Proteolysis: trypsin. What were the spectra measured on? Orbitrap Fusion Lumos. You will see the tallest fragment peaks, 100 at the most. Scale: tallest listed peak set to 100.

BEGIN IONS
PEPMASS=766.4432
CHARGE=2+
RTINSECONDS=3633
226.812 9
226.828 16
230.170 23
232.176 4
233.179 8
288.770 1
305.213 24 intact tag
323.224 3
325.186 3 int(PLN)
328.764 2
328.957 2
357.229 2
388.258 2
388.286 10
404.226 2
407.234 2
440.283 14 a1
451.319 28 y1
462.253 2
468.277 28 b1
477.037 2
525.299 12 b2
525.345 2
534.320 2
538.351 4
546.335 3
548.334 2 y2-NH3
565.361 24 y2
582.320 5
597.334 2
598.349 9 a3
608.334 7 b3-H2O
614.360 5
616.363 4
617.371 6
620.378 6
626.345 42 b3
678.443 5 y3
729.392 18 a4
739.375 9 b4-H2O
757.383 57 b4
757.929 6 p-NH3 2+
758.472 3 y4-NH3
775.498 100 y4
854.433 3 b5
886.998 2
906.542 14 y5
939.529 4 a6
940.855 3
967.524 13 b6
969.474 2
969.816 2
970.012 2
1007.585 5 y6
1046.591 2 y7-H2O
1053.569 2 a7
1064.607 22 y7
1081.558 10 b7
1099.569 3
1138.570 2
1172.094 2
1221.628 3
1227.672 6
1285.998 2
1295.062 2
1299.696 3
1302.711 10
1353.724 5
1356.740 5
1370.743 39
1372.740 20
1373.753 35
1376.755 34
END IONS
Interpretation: [+304.2071]-YGTMPLNK[+304.2071]
Match confidence: secure, 99%
Other contenders: none close
Chemical formula: C57[13C]14H116N12[15N]4O18S; Monoisotopic mass: 1530.8725 Da; Mass error: -0.4 ppm; Explained intensity: 60%; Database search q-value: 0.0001; Measured neutral mass: 1530.872 Da; Residues the ladder does not order: none